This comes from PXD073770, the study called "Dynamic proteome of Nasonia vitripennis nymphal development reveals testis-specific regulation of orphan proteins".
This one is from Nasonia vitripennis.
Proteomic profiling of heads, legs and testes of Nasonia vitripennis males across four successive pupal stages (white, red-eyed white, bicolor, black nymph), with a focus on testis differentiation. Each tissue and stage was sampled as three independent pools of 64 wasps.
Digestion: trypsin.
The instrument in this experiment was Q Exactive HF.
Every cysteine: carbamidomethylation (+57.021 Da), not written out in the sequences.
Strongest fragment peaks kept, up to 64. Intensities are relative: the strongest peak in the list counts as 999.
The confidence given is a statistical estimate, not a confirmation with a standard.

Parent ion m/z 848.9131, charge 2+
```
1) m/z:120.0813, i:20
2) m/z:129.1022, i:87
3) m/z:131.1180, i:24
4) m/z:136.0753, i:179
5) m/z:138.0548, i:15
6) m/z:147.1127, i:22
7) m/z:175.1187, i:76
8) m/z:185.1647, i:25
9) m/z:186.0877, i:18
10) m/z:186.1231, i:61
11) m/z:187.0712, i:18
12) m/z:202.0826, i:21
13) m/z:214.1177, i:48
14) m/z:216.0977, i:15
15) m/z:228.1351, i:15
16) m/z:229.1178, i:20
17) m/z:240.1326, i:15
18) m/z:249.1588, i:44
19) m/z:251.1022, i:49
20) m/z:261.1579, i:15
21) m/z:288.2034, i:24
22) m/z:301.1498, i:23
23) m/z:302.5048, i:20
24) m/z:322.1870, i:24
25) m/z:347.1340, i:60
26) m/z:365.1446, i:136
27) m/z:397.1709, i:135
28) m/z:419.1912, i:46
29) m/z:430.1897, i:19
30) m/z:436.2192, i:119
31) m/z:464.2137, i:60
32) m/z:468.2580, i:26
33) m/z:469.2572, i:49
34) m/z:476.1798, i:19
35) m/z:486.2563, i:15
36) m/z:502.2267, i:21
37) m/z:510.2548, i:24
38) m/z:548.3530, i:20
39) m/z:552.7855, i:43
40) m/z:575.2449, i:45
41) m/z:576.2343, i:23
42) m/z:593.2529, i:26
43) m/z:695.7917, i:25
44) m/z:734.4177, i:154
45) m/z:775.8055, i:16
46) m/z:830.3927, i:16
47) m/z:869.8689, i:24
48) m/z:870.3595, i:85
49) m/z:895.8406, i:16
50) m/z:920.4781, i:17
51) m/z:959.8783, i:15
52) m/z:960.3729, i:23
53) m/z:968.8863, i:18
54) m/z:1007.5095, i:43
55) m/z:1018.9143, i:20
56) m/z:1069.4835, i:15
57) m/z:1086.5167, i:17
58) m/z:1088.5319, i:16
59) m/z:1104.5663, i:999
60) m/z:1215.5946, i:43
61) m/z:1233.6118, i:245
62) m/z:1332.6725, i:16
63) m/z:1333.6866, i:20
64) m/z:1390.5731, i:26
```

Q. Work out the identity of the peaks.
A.
- y1, 175.1187
- y2, 322.1870
- y4, 548.3530
- y6, 734.4177
- y8, 920.4781
- y9, 1007.5095
- y10, 1104.5663
- y10^2, 552.7855
- y11, 1233.6118
- y12, 1332.6725
- b2, 251.1022
- b3, 365.1446
- b4, 464.2137
- b5, 593.2529
- y11-18, 1215.5946
- b3-18, 347.1340
- b5-18, 575.2449
- b5-17, 576.2343
- a4, 436.2192
- int(NV-28), 186.1231
- int(AD), 187.0712
- int(SN), 202.0826
- int(NV), 214.1177
- int(VE), 229.1178
- int(IF), 261.1579
- int(SNV), 301.1498
- int(SNVE), 430.1897
- F immonium, 120.0813
- Y immonium, 136.0753
- y12+i, 1333.6866

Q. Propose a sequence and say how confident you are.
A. YSNVEPSADGEIIFR (confidence 99%)

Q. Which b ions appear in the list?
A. b2, b3, b4 and b5.